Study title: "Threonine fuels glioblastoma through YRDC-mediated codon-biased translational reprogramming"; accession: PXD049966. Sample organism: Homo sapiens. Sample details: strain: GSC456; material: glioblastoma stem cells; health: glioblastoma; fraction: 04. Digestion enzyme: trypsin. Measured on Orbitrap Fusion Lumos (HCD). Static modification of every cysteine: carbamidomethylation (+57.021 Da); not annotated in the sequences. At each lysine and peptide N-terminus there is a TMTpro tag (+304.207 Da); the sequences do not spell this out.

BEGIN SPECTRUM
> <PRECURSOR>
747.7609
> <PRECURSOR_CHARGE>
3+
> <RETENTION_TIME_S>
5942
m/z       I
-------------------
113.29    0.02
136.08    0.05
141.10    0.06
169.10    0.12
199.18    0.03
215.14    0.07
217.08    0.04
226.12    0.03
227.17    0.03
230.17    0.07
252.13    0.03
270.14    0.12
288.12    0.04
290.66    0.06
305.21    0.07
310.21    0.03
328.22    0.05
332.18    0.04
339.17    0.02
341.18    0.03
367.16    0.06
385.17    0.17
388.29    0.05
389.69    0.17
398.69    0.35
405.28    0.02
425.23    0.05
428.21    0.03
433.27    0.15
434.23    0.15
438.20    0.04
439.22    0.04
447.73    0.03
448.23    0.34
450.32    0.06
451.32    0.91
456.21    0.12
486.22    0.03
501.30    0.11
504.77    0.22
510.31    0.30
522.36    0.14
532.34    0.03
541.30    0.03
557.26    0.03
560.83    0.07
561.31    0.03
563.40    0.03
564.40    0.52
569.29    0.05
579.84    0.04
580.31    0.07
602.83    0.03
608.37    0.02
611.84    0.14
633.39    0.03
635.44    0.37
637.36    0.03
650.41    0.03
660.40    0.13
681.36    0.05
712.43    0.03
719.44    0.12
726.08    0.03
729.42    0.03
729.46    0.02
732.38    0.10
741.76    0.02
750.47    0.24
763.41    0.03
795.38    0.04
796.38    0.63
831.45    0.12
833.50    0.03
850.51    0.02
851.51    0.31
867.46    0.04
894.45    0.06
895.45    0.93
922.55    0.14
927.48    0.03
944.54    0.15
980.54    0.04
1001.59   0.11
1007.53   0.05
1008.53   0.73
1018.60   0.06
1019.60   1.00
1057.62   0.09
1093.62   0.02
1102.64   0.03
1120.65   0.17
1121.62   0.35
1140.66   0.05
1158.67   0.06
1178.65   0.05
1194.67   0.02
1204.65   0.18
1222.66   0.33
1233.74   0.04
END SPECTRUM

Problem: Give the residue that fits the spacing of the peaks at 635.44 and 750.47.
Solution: Between the peaks lies a gap of 115.03, matching aspartate (D), for which the residue mass is 115.03.

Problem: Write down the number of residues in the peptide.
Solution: 15 residues.

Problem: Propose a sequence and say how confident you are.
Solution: QM[Oxidation]TDVLLTPATDALK
Match probability: 0.99
Not ruled out: none in contention

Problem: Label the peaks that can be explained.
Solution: 451.32: y1 +K | 564.40: y2 +L | 635.44: y3 +A | 750.47: y4 +D | 851.51: y5 +T | 922.55: y6 +A | 1019.60: y7 +P | 510.31: y7^2 | 1120.65: y8 +T | 560.83: y8^2 | 1233.74: y9 +L | 433.27: b1 +Q | 580.31: b2 +M[Oxidation] | 681.36: b3 +T | 796.38: b4 +D | 895.45: b5 +V | 1008.53: b6 +L | 1121.62: b7 +L | 1222.66: b8 +T | 833.50: y5-H2O | 1001.59: y7-H2O | 501.30: y7-H2O^2 | 1102.64: y8-H2O | 608.37: y9-H2O^2 | 732.38: b4-CH4SO | 831.45: b5-CH4SO | 944.54: b6-CH4SO | 1057.62: b7-CH4SO | 1158.67: b8-CH4SO | 1204.65: b8-H2O | 405.28: a1 | 867.46: a5 | 980.54: a6 | 1093.62: a7 | 1194.67: a8 | 741.76: precursor-H2O^3 | 141.10: int PA-CO | 169.10: int PA | 199.18: int LL-CO | 215.14: int LT | 217.08: int TD | 227.17: int LL | 252.13: int TPA-H2O | 270.14: int TPA | 288.12: int ATD | 310.21: int LLT-H2O | 328.22: int LLT | 385.17: int PATD | 456.21: int PATDA | 569.29: int PATDAL | 305.21: intact tag

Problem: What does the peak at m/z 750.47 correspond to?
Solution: The ion at m/z 750.47 is y4, corresponding to the last 4 residues (DALK), charge 1+.